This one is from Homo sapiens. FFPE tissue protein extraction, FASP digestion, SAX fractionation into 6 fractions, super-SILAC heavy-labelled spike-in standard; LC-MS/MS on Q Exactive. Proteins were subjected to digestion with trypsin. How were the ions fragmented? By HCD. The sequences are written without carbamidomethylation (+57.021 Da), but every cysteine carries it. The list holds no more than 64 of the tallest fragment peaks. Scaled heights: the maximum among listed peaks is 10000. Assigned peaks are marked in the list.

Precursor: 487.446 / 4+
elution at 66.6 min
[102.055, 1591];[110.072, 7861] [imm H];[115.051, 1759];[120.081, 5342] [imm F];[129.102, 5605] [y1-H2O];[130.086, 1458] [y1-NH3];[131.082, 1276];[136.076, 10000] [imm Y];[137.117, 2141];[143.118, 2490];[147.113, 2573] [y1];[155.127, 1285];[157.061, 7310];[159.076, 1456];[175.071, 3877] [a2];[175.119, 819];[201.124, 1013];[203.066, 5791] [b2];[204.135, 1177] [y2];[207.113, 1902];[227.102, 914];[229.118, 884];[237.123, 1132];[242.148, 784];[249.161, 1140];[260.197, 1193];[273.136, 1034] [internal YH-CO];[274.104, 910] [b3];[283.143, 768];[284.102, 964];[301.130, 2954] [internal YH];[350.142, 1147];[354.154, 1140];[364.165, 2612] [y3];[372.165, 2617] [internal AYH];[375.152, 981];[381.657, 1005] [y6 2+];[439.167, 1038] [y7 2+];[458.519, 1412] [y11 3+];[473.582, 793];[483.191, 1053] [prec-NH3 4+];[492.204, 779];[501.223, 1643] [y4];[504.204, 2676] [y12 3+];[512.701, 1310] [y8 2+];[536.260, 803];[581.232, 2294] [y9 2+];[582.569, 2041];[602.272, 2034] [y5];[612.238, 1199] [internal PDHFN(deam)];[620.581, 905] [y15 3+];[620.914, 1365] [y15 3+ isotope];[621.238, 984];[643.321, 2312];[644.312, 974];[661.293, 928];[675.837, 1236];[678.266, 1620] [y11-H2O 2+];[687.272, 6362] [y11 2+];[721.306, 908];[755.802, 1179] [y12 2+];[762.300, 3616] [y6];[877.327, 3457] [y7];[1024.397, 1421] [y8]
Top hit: SDAYHPDHFN(deam)CTHCGK
Confidence in the match: 99%
Calculated mass: 1945.7472 Da
Protein: LIM and senescent cell antigen-like-containing domain protein 2 (LIMS2, Q7Z4I7)
Species: Homo sapiens
Measured neutral mass: 1945.755 Da